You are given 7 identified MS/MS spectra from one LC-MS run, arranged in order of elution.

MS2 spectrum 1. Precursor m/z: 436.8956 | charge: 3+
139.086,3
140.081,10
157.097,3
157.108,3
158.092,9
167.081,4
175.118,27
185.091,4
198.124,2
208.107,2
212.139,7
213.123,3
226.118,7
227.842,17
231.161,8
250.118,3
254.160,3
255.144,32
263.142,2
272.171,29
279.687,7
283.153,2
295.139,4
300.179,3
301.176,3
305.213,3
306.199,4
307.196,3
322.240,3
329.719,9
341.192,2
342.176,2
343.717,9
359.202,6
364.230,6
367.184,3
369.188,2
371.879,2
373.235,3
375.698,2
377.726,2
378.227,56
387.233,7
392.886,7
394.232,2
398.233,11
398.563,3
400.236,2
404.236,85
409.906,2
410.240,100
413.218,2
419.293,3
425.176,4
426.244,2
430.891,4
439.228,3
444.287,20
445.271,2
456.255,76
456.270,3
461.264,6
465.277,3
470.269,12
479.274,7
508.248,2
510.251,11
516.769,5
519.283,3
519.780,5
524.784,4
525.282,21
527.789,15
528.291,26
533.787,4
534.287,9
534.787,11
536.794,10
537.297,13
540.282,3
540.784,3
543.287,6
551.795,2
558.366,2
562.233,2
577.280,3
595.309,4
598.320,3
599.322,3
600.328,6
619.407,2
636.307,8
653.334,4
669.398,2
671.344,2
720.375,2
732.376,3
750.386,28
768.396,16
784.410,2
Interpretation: [TMTpro]-RPQS[Phospho]PSPR
Posterior probability: 99%
Precursor mass error: -1.7 ppm | Taxon: Homo sapiens | Measured neutral mass: 1307.665 Da
Peak identities: 404.236 = p-H3PO4 3+, 456.255 = y4, 378.227 = b4-H3PO4 2+, 255.144 = y2-NH3, 272.171 = y2, 750.386 = y7-H3PO4, 175.118 = y1, 525.282 = y5-H3PO4, 470.269 = b6-H3PO4 2+, 510.251 = b6-H2O 2+, 343.717 = b3 2+, 158.092 = y1-NH3, 231.161 = b1 2+, 279.687 = b2 2+, 226.118 = PQ internal, 359.202 = y3, 653.334 = y6-H3PO4, 430.891 = p-H2O 3+, 185.091 = PS internal, 167.081 = PS-H2O internal, 305.213 = tag ion, 157.097 = PS-CO internal, 157.108 = y1-H2O, 439.228 = y4-NH3, 254.160 = y2-H2O, 342.176 = y3-NH3, 375.698 = y7-H3PO4 2+, 198.124 = PQ-CO internal, 669.398 = b3-NH3, 341.192 = y3-H2O, 558.366 = b2, 263.142 = y5-H3PO4 2+

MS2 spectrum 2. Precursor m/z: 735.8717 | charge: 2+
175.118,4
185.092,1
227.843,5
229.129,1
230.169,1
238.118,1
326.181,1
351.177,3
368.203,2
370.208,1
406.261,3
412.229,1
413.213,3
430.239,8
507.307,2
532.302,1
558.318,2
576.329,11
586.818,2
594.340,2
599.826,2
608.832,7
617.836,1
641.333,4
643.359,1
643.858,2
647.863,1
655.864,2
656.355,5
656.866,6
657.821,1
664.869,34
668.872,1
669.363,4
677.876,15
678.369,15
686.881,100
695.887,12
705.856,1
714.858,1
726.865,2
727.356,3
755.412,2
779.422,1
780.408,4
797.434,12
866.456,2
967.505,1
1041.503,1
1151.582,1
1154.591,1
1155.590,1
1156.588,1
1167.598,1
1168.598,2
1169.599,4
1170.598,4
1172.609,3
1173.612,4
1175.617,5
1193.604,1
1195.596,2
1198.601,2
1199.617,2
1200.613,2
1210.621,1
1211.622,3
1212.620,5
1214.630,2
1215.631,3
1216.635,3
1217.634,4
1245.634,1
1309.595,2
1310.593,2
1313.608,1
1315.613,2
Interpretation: [TMTpro]-TTS[Phospho]PGGRPSAR
Posterior probability: 99%
Precursor mass error: -1.6 ppm | Taxon: Homo sapiens | Measured neutral mass: 1469.729 Da
Peak identities: 686.881 = p-H3PO4 2+, 797.434 = y8, 576.329 = b3-H3PO4, 430.239 = y4, 175.118 = y1, 780.408 = y8-NH3, 406.261 = b1, 727.356 = p-NH3 2+, 413.213 = y4-NH3, 599.826 = b10-H3PO4 2+, 726.865 = p-H2O 2+, 507.307 = b2, 866.456 = y9-H3PO4, 368.203 = PGGR internal, 412.229 = y4-H2O, 779.422 = y8-H2O, 967.505 = y10-H3PO4, 185.092 = PS internal, 229.129 = y2-NH3, 1041.503 = b7, 643.359 = y6

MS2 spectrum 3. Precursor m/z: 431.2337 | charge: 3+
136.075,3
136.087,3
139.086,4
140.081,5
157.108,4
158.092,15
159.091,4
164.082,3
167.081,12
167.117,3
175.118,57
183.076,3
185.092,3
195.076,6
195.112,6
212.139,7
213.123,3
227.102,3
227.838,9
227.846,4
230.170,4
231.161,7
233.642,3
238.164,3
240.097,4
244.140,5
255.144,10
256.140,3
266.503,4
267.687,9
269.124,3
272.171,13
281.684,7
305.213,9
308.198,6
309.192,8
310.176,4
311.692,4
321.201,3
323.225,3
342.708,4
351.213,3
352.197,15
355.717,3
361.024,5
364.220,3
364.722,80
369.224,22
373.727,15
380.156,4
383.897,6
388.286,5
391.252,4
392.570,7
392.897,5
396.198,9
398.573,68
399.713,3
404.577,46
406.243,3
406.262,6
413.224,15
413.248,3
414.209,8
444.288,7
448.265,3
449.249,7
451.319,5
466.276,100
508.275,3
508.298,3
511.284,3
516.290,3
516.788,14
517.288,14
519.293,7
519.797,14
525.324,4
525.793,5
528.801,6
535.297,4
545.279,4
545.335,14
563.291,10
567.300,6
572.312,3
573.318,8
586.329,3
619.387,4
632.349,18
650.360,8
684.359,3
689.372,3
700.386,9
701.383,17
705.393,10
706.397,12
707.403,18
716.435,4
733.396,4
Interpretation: [TMTpro]-RTPS[Phospho]PPPR
Posterior probability: 99%
Precursor mass error: +1.7 ppm | Taxon: Homo sapiens | Measured neutral mass: 1290.679 Da
Peak identities: 466.276 = y4, 364.722 = b4-H3PO4 2+, 398.573 = p-H3PO4 3+, 175.118 = y1, 369.224 = y3, 632.349 = y6-H3PO4, 352.197 = y3-NH3, 158.092 = y1-NH3, 545.335 = b2-NH3, 272.171 = y2, 255.144 = y2-NH3, 305.213 = tag ion, 231.161 = b1 2+, 281.684 = b2 2+, 449.249 = y4-NH3, 195.112 = PP internal, 535.297 = y5-H3PO4, 733.396 = y7-H3PO4, 157.108 = y1-H2O, 233.642 = y4 2+, 351.213 = y3-H2O, 448.265 = y4-H2O, 413.248 = b5-H3PO4 2+, 167.117 = PP-CO internal

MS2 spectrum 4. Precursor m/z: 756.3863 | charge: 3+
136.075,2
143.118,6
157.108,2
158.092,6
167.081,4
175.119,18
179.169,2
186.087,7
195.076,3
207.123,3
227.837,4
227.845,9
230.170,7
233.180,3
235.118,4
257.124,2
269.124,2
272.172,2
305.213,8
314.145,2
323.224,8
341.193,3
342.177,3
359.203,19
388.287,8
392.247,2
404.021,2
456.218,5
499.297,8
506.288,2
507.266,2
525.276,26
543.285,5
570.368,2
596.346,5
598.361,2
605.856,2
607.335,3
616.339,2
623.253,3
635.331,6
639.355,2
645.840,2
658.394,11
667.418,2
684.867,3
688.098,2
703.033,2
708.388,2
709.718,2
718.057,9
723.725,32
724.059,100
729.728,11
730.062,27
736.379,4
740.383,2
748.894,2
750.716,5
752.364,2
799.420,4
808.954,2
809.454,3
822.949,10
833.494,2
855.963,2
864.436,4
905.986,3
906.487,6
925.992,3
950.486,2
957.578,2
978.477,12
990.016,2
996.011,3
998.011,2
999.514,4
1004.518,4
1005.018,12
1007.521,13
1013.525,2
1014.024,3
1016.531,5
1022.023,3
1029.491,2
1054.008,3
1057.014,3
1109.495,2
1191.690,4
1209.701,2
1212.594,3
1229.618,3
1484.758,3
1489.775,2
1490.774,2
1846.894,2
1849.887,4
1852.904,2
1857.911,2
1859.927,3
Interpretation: [TMTpro]-SNETQNPHK[TMTpro]PS[Phospho]PSR
Posterior probability: 99%
Precursor mass error: +0.8 ppm | Taxon: Homo sapiens | Measured neutral mass: 2266.137 Da
Peak identities: 723.725 = p-H3PO4 3+, 525.276 = y5-H3PO4, 359.203 = y3, 175.119 = y1, 978.477 = b6, 822.949 = b9 2+, 305.213 = tag ion, 635.331 = b3, 906.487 = b11-H3PO4 2+ 13C, 158.092 = y1-NH3, 596.346 = y8-H3PO4 2+, 864.436 = b5, 736.379 = b4, 1191.690 = y8-H3PO4, 1212.594 = b8, 905.986 = b11-H3PO4 2+, 341.193 = y3-H2O, 623.253 = y5, 607.335 = a3, 342.177 = y3-NH3, 392.247 = b1, 506.288 = b2, 667.418 = PHK[TMTpro] internal, 957.578 = y6-H3PO4, 157.108 = y1-H2O, 950.486 = a6, 708.388 = a4

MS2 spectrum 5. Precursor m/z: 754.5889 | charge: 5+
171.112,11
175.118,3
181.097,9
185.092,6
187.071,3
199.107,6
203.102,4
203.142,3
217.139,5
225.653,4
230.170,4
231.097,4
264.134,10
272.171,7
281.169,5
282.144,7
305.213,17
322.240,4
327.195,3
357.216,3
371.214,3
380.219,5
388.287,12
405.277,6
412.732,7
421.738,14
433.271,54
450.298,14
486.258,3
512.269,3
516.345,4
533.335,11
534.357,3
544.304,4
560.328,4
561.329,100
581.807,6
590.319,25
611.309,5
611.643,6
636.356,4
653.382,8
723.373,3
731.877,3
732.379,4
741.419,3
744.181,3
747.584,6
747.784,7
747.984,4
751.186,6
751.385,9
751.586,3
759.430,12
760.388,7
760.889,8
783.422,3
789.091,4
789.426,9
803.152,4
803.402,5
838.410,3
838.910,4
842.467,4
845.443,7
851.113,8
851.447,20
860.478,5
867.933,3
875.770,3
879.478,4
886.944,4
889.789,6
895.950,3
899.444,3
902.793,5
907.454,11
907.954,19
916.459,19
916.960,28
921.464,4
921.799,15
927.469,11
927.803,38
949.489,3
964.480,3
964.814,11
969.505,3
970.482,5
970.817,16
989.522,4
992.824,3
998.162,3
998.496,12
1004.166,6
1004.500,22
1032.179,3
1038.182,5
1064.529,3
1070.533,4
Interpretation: [TMTpro]-QQPTTEGGDGETK[TMTpro]PSQGPADGSRPEPQRPR
Posterior probability: 99%
Precursor mass error: +0.2 ppm | Taxon: Homo sapiens | Measured neutral mass: 3767.908 Da
Peak identities: 561.329 = b2, 433.271 = b1, 916.960 = y17 2+ 13C, 590.319 = y10 2+, 851.447 = y21 3+ 13C, 916.459 = y17 2+, 907.954 = y17-NH3 2+, 305.213 = tag ion, 759.430 = b4, 907.454 = y17-H2O 2+, 927.469 = y24 3+, 171.112 = PT-CO internal, 533.335 = a2, 751.385 = y14-H2O 2+, 789.426 = y19 3+ 13C, 181.097 = PT-H2O internal, 653.382 = y5, 851.113 = y21 3+, 760.889 = y14 2+ 13C, 272.171 = y2, 760.388 = y14 2+, 199.107 = PT internal, 405.277 = a1, 185.092 = PS internal, 611.643 = y17 3+ 13C, 1004.166 = y26 3+, 581.807 = y10-NH3 2+, 751.186 = p-NH3 5+, 860.478 = b5, 970.482 = y25 3+, 611.309 = y17 3+, 789.091 = y19 3+, 231.097 = TE internal, 732.379 = y13 2+ 13C, 989.522 = b6, 516.345 = TK[TMTpro]-H2O internal, 636.356 = y5-NH3, 879.478 = y7, 544.304 = b2-NH3, 842.467 = b5-H2O, 203.102 = TT internal, 731.877 = y13 2+, 175.118 = y1, 327.195 = y5 2+, 741.419 = b4-H2O, 969.505 = b13 2+, 187.071 = EG internal, 867.933 = y16 2+, 534.357 = TK[TMTpro] internal

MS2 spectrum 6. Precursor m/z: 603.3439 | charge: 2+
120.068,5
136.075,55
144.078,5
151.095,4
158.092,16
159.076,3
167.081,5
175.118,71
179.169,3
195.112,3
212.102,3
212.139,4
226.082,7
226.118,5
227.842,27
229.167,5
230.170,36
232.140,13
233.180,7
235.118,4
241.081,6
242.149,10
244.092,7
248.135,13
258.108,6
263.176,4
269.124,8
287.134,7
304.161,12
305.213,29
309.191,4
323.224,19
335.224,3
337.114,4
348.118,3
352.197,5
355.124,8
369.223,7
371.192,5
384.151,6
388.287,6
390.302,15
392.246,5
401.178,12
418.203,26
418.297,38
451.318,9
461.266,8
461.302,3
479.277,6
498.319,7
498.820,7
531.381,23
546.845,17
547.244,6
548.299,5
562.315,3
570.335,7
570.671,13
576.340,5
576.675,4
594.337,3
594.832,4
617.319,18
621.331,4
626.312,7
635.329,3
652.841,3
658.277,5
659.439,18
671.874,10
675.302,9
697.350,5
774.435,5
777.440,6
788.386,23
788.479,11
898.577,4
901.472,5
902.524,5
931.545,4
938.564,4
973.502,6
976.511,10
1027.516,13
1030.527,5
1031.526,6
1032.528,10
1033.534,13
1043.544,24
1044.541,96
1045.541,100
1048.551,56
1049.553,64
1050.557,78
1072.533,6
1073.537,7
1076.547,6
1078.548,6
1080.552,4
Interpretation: [TMTpro]-IIQENER
Posterior probability: 99%
Precursor mass error: -0.3 ppm | Taxon: Homo sapiens | Measured neutral mass: 1204.673 Da
Peak identities: 175.118 = y1, 418.297 = b1, 305.213 = tag ion, 418.203 = y3, 788.386 = y6, 531.381 = b2, 659.439 = b3, 158.092 = y1-NH3, 390.302 = a1, 401.178 = y3-NH3, 304.161 = y2, 788.479 = b4, 675.302 = y5, 287.134 = y2-NH3, 547.244 = y4, 658.277 = y5-NH3, 371.192 = IQE internal, 902.524 = b5, 594.832 = p-NH3 2+, 594.337 = p-H2O 2+

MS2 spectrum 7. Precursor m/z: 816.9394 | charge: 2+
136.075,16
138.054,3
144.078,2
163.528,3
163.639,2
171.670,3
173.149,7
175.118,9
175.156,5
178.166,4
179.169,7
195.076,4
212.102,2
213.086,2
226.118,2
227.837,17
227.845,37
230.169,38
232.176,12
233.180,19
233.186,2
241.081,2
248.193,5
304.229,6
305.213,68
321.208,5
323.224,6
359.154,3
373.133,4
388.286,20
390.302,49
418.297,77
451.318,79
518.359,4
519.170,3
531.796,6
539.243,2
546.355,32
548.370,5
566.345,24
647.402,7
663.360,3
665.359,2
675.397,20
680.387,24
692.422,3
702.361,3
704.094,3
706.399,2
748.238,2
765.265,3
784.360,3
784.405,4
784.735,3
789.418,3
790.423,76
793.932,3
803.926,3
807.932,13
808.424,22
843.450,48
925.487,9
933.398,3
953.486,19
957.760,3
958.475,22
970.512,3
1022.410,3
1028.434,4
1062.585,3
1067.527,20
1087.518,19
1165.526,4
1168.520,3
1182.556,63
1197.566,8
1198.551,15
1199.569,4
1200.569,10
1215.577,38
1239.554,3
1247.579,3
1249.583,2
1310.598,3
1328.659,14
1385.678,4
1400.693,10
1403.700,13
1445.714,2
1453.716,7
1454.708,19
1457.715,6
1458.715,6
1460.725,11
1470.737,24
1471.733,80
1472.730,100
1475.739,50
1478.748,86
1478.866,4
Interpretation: [TMTpro]-IQEDYNDK[TMTpro]
Posterior probability: 99%
Precursor mass error: -0.6 ppm | Taxon: Homo sapiens | Measured neutral mass: 1631.864 Da
Peak identities: 451.318 = y1, 418.297 = b1, 790.423 = b4, 305.213 = tag ion, 1182.556 = b7, 390.302 = a1, 843.450 = y4, 1215.577 = y7, 546.355 = b2, 566.345 = y2, 680.387 = y3, 958.475 = y5, 808.424 = p-NH3 2+, 1067.527 = b6, 675.397 = b3, 1087.518 = y6, 953.486 = b5, 136.075 = Imm-Y, 1198.551 = y7-NH3, 807.932 = p-H2O 2+, 925.487 = a5, 1197.566 = y7-H2O, 647.402 = a3, 373.133 = QED internal, 1165.526 = b7-NH3, 518.359 = a2, 663.360 = y3-NH3

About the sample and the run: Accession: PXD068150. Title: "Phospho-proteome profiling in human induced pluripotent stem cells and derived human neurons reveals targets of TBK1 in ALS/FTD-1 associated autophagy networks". organism=Homo sapiens. Experimental condition: method: TMTpro 18-plex, Orbitrap HCD MS2. Digestion of the proteins employed trypsin. Spectra were acquired by HCD fragmentation.